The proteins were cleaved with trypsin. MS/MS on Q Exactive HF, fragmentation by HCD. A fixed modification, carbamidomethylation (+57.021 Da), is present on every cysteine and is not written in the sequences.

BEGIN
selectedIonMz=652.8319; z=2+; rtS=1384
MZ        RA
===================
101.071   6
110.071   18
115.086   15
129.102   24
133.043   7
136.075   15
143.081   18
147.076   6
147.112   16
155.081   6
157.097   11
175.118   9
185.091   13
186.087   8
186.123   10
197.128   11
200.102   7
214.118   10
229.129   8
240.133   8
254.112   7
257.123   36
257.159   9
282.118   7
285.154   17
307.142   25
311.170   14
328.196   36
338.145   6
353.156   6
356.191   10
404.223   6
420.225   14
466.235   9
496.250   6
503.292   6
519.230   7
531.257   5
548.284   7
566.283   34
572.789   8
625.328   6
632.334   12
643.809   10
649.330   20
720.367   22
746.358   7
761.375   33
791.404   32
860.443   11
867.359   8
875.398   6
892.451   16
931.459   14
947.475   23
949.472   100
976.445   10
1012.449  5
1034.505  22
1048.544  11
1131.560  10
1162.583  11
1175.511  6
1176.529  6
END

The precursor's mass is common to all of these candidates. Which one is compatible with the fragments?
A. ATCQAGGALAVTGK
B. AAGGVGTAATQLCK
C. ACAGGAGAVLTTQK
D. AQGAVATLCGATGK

Candidate B.

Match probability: 99%
Explained peaks:
mz,ion
101.071,Q immonium
115.086,a2
129.102,y1-18
133.043,C(cam) immonium
143.081,b2
147.112,y1
157.097,GV internal
186.087,AGG internal
200.102,b3
214.118,GGV internal
229.129,a4
257.123,b4
285.154,AGGV internal
307.142,y2
328.196,a5
356.191,b5
420.225,y3
466.235,y9-18(2+)
496.250,b7-18
531.257,y4-17
548.284,y4
572.789,y12-18(2+)
649.330,y5
720.367,y6
791.404,y7
892.451,y8
931.459,y9-18
949.472,y9
1048.544,y10
1162.583,y12